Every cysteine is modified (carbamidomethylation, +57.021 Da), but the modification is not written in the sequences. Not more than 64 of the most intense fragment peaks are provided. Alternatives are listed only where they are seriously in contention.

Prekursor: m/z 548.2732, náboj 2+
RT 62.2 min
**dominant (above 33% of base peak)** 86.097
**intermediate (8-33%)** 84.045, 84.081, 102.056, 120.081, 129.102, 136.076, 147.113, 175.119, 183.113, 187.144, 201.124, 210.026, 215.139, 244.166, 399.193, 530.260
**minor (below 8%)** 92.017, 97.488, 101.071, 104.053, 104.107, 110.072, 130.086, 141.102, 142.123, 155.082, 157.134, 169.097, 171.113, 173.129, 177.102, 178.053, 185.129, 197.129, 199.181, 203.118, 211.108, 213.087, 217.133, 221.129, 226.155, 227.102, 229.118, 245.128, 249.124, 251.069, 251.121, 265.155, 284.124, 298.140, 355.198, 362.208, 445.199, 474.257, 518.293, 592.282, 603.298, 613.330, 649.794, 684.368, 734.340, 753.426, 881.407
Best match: ITFMETQ[Deamidated]PK
Probability correct: 95%
Mods: deamidation on Q7
Precursor mass error: +0.0 ppm
Cleavages seen: 6 of 8
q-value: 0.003
Peaks accounted for: imm E-H2O at 84.05; imm K-NH3 at 84.08; imm L/I at 86.10; imm E at 102.06; imm M at 104.05; imm F at 120.08; y1-H2O at 129.10; y1-NH3 at 130.09; y1 at 147.11; a2 at 187.14; b2-H2O at 197.13; b2 at 215.14; internal-TF-CO at 221.13; y2-H2O at 226.16; internal-Q[Deamidated]P at 227.10; y4-NH3(2+) at 229.12; y2 at 244.17; internal-TF at 249.12; y3-H2O at 355.20; b3 at 362.21; y4 at 474.26; y5 at 603.30; y6 at 734.34; y7 at 881.41

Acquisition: Conditions of this sample: organism: Montipora capitata; material: coral tissue and skeletal matrix. Protein digestion was performed with trypsin. How were the spectra acquired? On Q Exactive, using HCD.